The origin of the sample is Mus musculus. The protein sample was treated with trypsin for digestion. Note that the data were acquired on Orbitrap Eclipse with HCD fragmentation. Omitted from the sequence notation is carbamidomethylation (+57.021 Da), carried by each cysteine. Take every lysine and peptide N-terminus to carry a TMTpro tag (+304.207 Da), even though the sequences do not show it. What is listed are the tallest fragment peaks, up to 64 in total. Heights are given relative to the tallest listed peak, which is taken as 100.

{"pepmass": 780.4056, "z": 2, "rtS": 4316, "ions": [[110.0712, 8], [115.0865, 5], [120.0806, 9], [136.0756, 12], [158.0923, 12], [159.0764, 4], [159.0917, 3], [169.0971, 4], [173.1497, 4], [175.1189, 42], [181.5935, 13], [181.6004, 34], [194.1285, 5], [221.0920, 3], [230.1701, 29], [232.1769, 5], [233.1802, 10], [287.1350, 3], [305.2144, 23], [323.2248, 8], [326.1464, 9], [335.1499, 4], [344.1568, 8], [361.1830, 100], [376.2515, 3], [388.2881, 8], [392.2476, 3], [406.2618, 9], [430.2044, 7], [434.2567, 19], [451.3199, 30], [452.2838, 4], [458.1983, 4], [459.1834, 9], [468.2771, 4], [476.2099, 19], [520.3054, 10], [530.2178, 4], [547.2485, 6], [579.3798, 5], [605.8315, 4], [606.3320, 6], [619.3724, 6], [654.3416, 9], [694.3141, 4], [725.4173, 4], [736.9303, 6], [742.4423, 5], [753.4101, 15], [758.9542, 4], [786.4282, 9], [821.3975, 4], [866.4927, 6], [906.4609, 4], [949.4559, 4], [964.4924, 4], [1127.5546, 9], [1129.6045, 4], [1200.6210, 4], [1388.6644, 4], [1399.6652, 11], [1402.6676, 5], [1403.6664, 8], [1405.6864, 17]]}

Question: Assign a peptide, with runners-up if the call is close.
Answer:
* EYGVIFAN(deam)GER, probability 0.99

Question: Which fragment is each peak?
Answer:
175.12	y1+ +R
361.18	y3+ +GE
476.21	y4+ +N(deam)
547.25	y5+ +A
694.31	y6+ +F
906.46	y8+ +VI
434.26	b1+ +E
654.34	b3+ +YG
753.41	b4+ +V
866.49	b5+ +I
158.09	y1-NH3+
287.14	y2-NH3+
344.16	y3-NH3+
458.20	y4-H2O+
459.18	y4-NH3+
530.22	y5-NH3+
406.26	a1+
725.42	a4+
221.09	int. YG
120.08	immonium F
136.08	immonium Y
305.21	intact tag

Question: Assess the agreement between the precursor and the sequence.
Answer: Expected m/z 780.4049; deviation +0.9 ppm.

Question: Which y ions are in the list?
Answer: y1, y3, y4, y5, y6 and y8.

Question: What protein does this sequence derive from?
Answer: Cytochrome P450 2B10 (Cyp2b10, P12791), residues 110 to 120.

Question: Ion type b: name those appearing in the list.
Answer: b1, b3, b4 and b5.